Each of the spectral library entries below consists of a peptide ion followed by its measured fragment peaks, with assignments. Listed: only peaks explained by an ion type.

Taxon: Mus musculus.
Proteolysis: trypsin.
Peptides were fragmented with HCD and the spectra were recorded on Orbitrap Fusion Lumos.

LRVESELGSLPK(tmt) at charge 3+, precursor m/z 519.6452
230.170 / 111 whole tag; 237.168 / 183 y2(2+)
253.166 / 43 b2-17; 270.193 / 17 b2
352.234 / 14 b3-17; 376.276 / 302 y1
473.329 / 999 y2; 498.304 / 52 b4
567.325 / 20 b5-18; 585.336 / 42 b5
586.413 / 19 y3; 686.383 / 107 a6
696.368 / 23 b6-18; 714.378 / 374 b6
730.466 / 25 y5; 799.467 / 45 a7
827.462 / 63 b7; 856.489 / 35 a8
884.484 / 139 b8; 943.521 / 211 a9
953.505 / 373 b9-18; 971.515 / 178 b9
1056.605 / 114 a10; 1084.601 / 13 b10
Confidence: 0.99

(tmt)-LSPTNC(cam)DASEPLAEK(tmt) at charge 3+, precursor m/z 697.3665
133.043 / 76 imm C(cam); 183.149 / 337 PL-28 internal
211.144 / 140 PL internal; 230.170 / 334 whole tag
276.065 / 114 C(cam)D internal; 315.259 / 64 a1
343.254 / 207 b1; 376.276 / 408 y1
393.750 / 96 y5(2+); 430.286 / 596 b2
505.318 / 460 y2; 576.355 / 911 y3
588.208 / 52 PTNC(cam)D internal; 600.391 / 61 a4
610.376 / 131 b4-18; 628.387 / 363 b4
689.439 / 335 y4; 714.435 / 78 a5
742.429 / 411 b5; 786.492 / 999 y5
902.459 / 73 b6; 1002.565 / 64 y7
1017.486 / 334 b7; 1088.523 / 105 b8
1089.527 / 111 b8 isotope; 1157.544 / 93 b9-18
1158.545 / 97 b9-18 isotope; 1175.553 / 82 b9
1176.557 / 106 b9 isotope; 1276.602 / 65 a10
1277.606 / 82 a10 isotope; 1304.597 / 97 b10
Confidence: 0.99

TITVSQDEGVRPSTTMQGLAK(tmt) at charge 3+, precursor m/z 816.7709
173.128 / 208 TV-28 internal; 187.144 / 999 a2
201.123 / 70 TV internal; 215.139 / 323 b2
230.170 / 181 whole tag; 298.176 / 288 b3-18
316.187 / 164 b3; 331.125 / 46 SQD internal
376.276 / 248 y1; 397.245 / 46 b4-18
447.313 / 320 y2; 560.397 / 80 y3
617.418 / 325 y4; 709.902 / 55 y11(2+)
728.451 / 82 y5-17; 745.477 / 121 y5
787.948 / 119 y13(2+); 788.449 / 216 y13(2+) isotope
852.469 / 174 y14(2+); 876.517 / 62 y6
909.982 / 89 y15(2+); 1009.023 / 87 y17-17(2+)
1017.527 / 227 y17(2+); 1067.062 / 49 y18(2+)
1109.078 / 57 y19-17(2+); 1117.583 / 60 y19(2+)
1262.695 / 168 y10
Confidence: 0.99

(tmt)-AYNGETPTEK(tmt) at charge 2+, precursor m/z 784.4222
230.170 / 999 whole tag; 273.212 / 243 a1
301.207 / 477 b1; 376.275 / 502 y1
464.270 / 247 b2; 505.318 / 161 y2
550.318 / 106 a3; 578.313 / 227 b3
635.334 / 150 b4; 703.418 / 879 y4
736.381 / 198 a5; 764.376 / 652 b5
775.414 / 128 p-18(2+); 775.908 / 213 p-17(2+)
804.465 / 325 y5; 837.427 / 174 a6
865.422 / 509 b6; 990.528 / 201 y7
1063.520 / 87 b8; 1104.570 / 258 y8
1192.567 / 208 b9; 1267.634 / 192 y9
Confidence: 0.99

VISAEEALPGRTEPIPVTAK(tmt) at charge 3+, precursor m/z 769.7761
159.076 / 83 SA internal; 169.134 / 212 PV-28 internal
185.165 / 540 a2; 197.128 / 111 PV internal
213.160 / 184 b2; 230.170 / 166 whole tag
282.181 / 93 b3-18; 288.119 / 126 SAE internal
300.192 / 80 b3; 330.130 / 102 AEE internal
376.276 / 300 y1; 447.313 / 280 y2
541.273 / 153 PGRTE internal; 548.361 / 792 y3
638.326 / 80 PGRTEP internal; 647.429 / 201 y4
744.482 / 999 y5; 747.946 / 811 y12(2+)
804.488 / 245 y13(2+); 840.007 / 401 y14(2+)
904.528 / 285 y15(2+); 954.619 / 258 y7
969.050 / 192 y16(2+); 1004.567 / 168 y17(2+)
1048.084 / 520 y18(2+); 1325.706 / 111 a13
1353.702 / 105 b13; 1535.842 / 451 a15
1563.837 / 87 b15
Confidence: 0.99

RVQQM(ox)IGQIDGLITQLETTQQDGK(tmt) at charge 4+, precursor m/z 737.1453
186.087 / 114 GQ internal; 197.128 / 89 IT-18 internal
215.139 / 115 IT internal; 230.113 / 304 TQ internal
230.170 / 243 whole tag; 286.140 / 214 IDG internal
330.168 / 293 b5(2+); 343.198 / 101 ITQ internal
376.276 / 415 y1; 384.235 / 145 b3
393.719 / 94 y5-18(2+); 433.297 / 999 y2
512.294 / 274 b4; 548.324 / 700 y3
659.329 / 364 b5; 676.382 / 650 y4
744.419 / 187 a6; 772.414 / 322 b6
787.416 / 184 y5-17; 804.442 / 253 y5
829.435 / 248 b7; 893.494 / 169 b8-64
905.489 / 228 y6; 929.499 / 150 y15-18(2+)
957.493 / 612 b8; 1006.537 / 199 y7
1121.605 / 111 b10-64; 1135.580 / 214 y8
1178.628 / 99 b11-64; 1242.627 / 350 b11
1248.663 / 135 y9; 1355.708 / 150 b12
1356.713 / 154 b12 isotope
Confidence: 0.99